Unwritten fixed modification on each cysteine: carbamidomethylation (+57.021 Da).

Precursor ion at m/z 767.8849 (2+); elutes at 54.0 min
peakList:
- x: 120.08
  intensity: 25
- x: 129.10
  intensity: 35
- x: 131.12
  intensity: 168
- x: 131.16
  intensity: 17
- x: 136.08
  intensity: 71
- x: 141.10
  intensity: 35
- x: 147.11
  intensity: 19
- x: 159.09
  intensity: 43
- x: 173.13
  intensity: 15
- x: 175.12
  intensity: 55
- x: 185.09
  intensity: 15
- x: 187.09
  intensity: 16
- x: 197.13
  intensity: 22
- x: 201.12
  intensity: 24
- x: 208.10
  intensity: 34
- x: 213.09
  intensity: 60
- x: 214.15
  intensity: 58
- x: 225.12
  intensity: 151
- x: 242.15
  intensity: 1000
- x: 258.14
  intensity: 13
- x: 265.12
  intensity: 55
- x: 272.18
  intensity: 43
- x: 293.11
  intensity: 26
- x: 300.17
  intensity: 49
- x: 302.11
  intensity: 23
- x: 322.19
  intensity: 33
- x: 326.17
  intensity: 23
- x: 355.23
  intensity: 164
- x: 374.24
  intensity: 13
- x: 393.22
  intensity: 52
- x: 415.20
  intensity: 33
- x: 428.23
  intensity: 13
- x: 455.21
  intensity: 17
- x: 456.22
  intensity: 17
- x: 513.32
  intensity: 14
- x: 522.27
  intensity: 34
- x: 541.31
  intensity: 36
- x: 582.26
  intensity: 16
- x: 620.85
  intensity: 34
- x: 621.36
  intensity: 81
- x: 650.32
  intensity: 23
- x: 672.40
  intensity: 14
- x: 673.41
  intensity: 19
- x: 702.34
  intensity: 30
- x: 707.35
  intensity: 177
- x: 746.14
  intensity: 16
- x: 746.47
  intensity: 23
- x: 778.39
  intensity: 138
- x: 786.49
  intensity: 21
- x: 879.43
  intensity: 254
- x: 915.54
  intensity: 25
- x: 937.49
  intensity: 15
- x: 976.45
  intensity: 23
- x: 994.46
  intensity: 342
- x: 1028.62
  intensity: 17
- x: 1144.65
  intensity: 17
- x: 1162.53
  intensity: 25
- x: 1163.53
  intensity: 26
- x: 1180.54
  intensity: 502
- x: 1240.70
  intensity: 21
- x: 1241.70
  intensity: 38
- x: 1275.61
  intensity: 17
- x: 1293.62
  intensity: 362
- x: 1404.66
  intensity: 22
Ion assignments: 175.12 [y1] | 322.19 [y2] | 393.22 [y3] | 522.27 [y4] | 650.32 [y5] | 707.35 [y6] | 778.39 [y7] | 879.43 [y8] | 994.46 [y9] | 1180.54 [y10] | 1293.62 [y11] | 242.15 [b2] | 355.23 [b3] | 541.31 [b4] | 976.45 [y9-H2O] | 1162.53 [y10-H2O] | 582.26 [y10-NH3++] | 1275.61 [y11-H2O] | 1404.66 [y12-NH3] | 702.34 [y12-H2O++] | 225.12 [b2-NH3] | 214.15 [a2] | 513.32 [a4] | 272.18 [internal IW-CO] | 300.17 [internal IW] | 302.11 [internal WD] | 415.20 [internal IWD] | 428.23 [internal QIW] | 120.08 [Imm-F] | 159.09 [Imm-W] | 1163.53 [y10-H2O isotope]
Top hit: LQIWDTAGQEAFR, almost certain, 99%
Formula: C69H103N19O21 | Calculated mass: 1533.7576 Da | Precursor error: -1.5 ppm | Explained intensity: 79% | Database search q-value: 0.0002 | Neutral mass: 1533.755 Da

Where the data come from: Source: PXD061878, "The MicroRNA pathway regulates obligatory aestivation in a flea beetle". The sample under study is from Psylliodes chrysocephalus. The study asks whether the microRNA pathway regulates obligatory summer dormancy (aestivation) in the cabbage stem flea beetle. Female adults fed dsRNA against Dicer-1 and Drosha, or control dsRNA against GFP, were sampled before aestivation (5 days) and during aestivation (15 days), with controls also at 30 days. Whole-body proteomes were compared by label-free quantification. Conditions of this sample: material: whole body, adult females (pool of 4). Digestion protease: trypsin. Spectra were recorded on Q Exactive using HCD fragmentation.